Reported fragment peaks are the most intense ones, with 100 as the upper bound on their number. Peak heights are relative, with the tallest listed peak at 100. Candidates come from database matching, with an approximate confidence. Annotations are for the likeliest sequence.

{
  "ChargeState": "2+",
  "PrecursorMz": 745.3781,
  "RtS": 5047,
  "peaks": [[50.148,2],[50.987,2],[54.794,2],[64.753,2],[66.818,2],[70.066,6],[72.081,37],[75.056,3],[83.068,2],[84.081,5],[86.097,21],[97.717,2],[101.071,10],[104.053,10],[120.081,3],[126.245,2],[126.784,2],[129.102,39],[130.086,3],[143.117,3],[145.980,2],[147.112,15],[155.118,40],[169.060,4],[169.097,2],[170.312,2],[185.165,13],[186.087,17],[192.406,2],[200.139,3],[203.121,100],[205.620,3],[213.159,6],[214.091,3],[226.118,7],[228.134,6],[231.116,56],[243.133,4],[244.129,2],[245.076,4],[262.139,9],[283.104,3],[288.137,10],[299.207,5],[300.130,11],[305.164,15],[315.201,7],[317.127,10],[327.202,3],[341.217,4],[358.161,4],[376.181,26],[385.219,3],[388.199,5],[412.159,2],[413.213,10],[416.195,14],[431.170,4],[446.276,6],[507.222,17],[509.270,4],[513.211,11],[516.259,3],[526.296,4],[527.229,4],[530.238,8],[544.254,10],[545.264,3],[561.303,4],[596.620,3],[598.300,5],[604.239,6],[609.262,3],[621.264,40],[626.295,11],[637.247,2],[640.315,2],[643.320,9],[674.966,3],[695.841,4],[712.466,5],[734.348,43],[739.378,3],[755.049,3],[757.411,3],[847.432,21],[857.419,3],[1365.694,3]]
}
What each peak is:
| m/z | ion |
|---|---|
| 147.11 | y1 |
| 262.14 | y2 |
| 376.18 | y3 |
| 507.22 | y4 |
| 621.26 | y5 |
| 734.35 | y6 |
| 847.43 | y7 |
| 695.84 | y12 2+ |
| 231.12 | b2 |
| 288.14 | b3 |
| 416.20 | b4 |
| 530.24 | b5 |
| 643.32 | b6 |
| 129.10 | y1-H2O |
| 130.09 | y1-NH3 |
| 244.13 | y2-H2O |
| 604.24 | y5-NH3 |
| 513.21 | b5-NH3 |
| 626.30 | b6-NH3 |
| 739.38 | b7-NH3 |
| 203.12 | a2 |
| 388.20 | a4 |
| 186.09 | int GQ |
| 200.14 | int NL-CO |
| 228.13 | int NL |
| 300.13 | int GQN |
| 317.13 | int MGQ |
| 341.22 | int NLI |
| 413.21 | int GQNL |
| 431.17 | int MGQN |
| 72.08 | Imm-V |
| 84.08 | Imm-K-NH3 |
| 86.10 | Imm-L/I |
| 101.07 | Imm-Q |
| 104.05 | Imm-M |
Top candidate: VMGQNLILNMNDK
ID confidence: high
Runners-up: n/a
Molecular formula: C62H108N18O20S2; Calculated monoisotopic mass: 1488.7429 Da; Precursor mass error: -0.8 ppm; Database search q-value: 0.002; Measured neutral mass: 1488.742 Da; Stretches of unproven order: none

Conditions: Sample source (organism): Cryptococcus neoformans VNI. Experimental condition: strain: clinical isolate 2807 (VNI); material: cytoplasmic protein extract of yeast cells; medium: minimal medium. The digestion used trypsin. Spectra were acquired on Q Exactive HF.